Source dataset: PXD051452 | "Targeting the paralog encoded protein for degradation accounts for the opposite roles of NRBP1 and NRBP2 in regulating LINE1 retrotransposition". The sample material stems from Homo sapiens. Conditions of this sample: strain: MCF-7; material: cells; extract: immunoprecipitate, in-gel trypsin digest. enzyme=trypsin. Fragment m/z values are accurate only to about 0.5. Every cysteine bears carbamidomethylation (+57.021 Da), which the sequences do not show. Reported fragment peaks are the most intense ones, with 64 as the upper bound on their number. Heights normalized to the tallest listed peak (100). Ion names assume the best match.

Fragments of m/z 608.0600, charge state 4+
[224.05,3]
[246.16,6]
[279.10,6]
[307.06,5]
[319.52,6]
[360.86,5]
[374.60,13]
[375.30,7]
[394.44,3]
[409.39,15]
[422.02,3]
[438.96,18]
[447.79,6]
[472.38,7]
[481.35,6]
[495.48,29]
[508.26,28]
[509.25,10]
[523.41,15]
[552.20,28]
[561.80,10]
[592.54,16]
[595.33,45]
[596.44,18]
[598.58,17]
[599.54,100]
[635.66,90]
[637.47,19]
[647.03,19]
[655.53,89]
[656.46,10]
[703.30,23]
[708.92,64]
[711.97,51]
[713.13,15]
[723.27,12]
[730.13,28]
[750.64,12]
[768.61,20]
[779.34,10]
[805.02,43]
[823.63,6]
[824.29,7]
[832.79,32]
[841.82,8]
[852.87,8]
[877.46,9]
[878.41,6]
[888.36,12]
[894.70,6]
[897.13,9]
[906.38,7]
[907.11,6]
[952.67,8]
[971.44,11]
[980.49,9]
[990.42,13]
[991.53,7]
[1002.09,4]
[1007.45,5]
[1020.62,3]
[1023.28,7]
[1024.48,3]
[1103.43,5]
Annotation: 246.16 is y2 +AR, 409.39 is y3 +Y, 523.41 is y4 +N, 637.47 is y5 +N, 319.52 is y5(2+), 779.34 is y7 +AA, 655.53 is y12(2+), 711.97 is y13(2+) +I, 832.79 is y15(2+) +QL, 952.67 is y17(2+) +PE(+14.02), 635.66 is y17(3+), 897.13 is b16(2+), 598.58 is b16(3+), 823.63 is y15-H2O(2+), 508.26 is b4-H2O, 888.36 is b16-H2O(2+), 1002.09 is b18-H2O(2+), 768.61 is y14(2+) or b13(2+), 877.46 is y8-NH3 or b7-NH3, 509.25 is b4-H2O isotope
Peptide candidates: {"QLFHPE(+14.02)QLITGKEDAANNYAR": "probable, 85%"}
Monoisotopic mass: 2428.2135 Da
Bonds covered: 9 of 20
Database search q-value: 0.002
Measured neutral mass: 2428.211 Da